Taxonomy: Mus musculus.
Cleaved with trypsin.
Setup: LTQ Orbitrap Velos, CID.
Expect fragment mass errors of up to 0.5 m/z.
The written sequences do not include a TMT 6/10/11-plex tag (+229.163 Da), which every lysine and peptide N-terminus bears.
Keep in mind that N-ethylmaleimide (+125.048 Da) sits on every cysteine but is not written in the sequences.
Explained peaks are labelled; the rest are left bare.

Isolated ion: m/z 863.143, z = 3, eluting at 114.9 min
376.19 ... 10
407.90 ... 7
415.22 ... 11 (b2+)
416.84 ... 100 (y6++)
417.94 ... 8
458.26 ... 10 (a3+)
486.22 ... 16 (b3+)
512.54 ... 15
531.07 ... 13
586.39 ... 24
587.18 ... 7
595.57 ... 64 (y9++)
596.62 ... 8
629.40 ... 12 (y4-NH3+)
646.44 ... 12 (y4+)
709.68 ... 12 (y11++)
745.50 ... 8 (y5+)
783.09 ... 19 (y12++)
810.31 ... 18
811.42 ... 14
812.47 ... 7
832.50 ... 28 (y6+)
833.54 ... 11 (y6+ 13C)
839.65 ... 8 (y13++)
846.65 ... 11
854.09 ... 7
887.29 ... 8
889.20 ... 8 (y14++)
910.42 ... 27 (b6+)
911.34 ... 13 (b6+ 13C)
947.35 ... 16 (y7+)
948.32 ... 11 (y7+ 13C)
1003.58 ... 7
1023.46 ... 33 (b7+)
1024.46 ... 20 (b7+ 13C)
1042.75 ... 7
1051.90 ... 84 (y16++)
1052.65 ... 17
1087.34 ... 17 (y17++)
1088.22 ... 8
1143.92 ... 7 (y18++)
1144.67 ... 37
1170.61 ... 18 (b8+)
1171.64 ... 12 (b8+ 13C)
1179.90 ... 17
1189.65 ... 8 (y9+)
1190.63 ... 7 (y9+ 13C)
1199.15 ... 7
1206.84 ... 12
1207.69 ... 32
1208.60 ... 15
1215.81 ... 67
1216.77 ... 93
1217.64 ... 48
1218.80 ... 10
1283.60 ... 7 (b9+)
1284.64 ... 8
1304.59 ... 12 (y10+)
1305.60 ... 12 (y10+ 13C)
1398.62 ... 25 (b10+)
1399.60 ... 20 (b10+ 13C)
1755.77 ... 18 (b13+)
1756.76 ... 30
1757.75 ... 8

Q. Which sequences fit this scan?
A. ANAPCVIFIDELDSVGGKR, probability 0.99

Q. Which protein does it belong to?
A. ATP-dependent zinc metalloprotease YME1L1 (Yme1l1, O88967), residues 371 to 389.

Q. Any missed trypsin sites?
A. The sequence shows 1: after K18.